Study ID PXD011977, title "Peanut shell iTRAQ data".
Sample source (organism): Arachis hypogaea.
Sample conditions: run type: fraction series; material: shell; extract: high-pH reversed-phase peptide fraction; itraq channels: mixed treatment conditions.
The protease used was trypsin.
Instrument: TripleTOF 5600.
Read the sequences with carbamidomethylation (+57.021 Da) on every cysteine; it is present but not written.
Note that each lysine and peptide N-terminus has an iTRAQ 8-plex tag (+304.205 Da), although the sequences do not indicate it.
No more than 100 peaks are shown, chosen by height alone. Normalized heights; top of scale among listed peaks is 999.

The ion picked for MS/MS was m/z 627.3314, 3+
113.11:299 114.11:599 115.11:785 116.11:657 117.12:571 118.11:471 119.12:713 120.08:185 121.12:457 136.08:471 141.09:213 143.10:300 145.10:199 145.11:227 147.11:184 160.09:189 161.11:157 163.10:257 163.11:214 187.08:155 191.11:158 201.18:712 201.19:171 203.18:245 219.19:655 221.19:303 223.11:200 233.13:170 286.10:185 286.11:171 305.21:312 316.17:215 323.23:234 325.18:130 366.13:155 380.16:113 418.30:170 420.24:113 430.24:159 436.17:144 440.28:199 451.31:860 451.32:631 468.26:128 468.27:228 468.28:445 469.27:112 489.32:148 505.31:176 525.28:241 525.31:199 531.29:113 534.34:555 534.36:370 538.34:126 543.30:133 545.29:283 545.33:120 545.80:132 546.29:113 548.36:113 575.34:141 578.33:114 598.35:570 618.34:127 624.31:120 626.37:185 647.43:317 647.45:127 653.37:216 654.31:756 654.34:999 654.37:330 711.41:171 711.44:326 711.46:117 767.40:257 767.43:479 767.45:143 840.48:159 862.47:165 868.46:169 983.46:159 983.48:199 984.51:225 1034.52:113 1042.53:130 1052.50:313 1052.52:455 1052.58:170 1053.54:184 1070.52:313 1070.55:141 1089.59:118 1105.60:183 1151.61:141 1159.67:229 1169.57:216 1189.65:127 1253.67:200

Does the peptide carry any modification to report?
Yes - oxidation on M10.

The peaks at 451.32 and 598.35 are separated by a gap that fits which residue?
The gap amounts to 147.03; the matching residue is methionine (M) with oxidation at residue mass 147.04.

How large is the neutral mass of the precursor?
Take the m/z, subtract 1.00728, multiply what remains by 3, and you get 1878.972 Da.

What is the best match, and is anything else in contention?
YGEITDSVIM[Oxidation]K [firm, 99%]

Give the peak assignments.
654.34 [b(3)] | 115.11 [reporter] | 119.12 [reporter] | 116.11 [reporter] | 451.32 [y(1)] | 114.11 [reporter] | 117.12 [reporter] | 598.35 [y(2)] | 767.43 [b(4)] | 118.11 [reporter] | 136.08 [Imm-Y] | 121.12 [reporter] | 1052.52 [b(7)-18] | 468.28 [b(1)] | 534.36 [y(2)-64] | 711.44 [y(3)] | 647.43 [y(3)-64] | 1070.52 [b(7)] | 305.21 [whole tag] | 113.11 [reporter] | 1169.57 [b(8)] | 440.28 [a(1)] | 983.48 [b(6)] | 525.31 [b(2)] | 1053.54 [b(7)-18 iso1] | 868.46 [b(5)] | 840.48 [a(5)] | 1151.61 [b(8)-18] | 1042.53 [a(7)]

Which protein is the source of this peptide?
RRM domain-containing protein (Ahy_B05g074493, A0A444YZ31), residues 2305 to 2315 (shared; other genes: 1).